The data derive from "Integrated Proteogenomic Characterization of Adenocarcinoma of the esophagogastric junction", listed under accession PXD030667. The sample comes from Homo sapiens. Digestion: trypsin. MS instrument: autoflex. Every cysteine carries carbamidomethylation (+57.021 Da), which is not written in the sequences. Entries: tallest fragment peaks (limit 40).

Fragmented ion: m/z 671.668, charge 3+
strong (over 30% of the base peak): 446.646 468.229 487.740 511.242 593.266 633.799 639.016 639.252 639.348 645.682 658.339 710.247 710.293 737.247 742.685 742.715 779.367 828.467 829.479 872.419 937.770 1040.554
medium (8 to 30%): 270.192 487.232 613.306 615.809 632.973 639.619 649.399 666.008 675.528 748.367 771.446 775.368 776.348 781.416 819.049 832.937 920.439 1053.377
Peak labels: 771.45 y7, 828.47 y8 +G, 1040.55 y10 +PD, 872.42 y16(2+), 270.19 b2 +LR, 487.23 b8(2+), 593.27 b10(2+) +PD, 649.40 b6-H3PO4, 639.02 precursor-H3PO4(3+), 666.01 precursor-NH3(3+), 639.35 precursor-H3PO4(3+)+i
Putative peptide: LRPGRS(+79.97)PEPDGPAPAFLR
P(correct): 80%
Also possible: another sequence or form [20%]